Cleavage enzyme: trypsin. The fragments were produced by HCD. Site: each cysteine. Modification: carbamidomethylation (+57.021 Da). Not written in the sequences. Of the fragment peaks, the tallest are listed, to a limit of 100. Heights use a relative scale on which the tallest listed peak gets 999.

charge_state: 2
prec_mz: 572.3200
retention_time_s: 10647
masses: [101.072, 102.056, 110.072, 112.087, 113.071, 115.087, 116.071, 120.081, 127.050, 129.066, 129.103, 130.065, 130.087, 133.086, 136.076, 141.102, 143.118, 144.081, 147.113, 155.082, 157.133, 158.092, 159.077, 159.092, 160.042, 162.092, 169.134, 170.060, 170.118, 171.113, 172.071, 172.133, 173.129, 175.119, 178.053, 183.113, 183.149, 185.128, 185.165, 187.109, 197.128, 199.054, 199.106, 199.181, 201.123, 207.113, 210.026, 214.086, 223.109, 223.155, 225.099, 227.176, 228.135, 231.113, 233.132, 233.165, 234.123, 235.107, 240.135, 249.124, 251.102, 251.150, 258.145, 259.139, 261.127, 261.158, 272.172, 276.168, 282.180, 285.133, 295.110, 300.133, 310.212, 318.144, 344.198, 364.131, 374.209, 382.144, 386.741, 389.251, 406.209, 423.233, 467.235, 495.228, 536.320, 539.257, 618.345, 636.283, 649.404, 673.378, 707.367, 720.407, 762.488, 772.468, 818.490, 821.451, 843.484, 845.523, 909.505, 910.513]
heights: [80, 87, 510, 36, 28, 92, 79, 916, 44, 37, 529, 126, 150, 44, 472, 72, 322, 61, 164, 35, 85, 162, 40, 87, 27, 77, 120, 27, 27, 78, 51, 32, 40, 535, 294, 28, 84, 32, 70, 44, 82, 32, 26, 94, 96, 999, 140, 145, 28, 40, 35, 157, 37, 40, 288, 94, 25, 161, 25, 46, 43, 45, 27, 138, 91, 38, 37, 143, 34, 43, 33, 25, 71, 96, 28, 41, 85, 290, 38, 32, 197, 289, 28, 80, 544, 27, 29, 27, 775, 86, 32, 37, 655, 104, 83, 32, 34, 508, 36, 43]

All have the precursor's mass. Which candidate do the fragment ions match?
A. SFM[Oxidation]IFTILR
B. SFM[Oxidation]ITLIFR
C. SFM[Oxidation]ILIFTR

Answer: C
Matching the b and y ions to the spectrum gives 7 for A, 7 for B and 9 for C.

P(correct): 0.90
Marked peaks: 175.119 (y1+), 276.168 (y2+), 423.233 (y3+), 536.320 (y4+), 649.404 (y5+), 762.488 (y6+), 235.107 (b2+), 382.144 (b3+), 495.228 (b4+), 158.092 (y1-NH3+), 259.139 (y2-NH3+), 406.209 (y3-NH3+), 845.523 (y7-CH4SO+), 318.144 (b3-CH4SO+), 364.131 (b3-H2O+), 207.113 (a2+), 467.235 (a4+), 199.181 (int IL-CO), 227.176 (int IL), 231.113 (int FT-H2O), 233.132 (int M[Oxidation]I-CO), 233.165 (int IF-CO), 249.124 (int FT), 261.127 (int M[Oxidation]I), 261.158 (int IF), 295.110 (int FM[Oxidation]), 374.209 (int M[Oxidation]IL), 112.087 (imm. R-NH3), 120.081 (imm. F)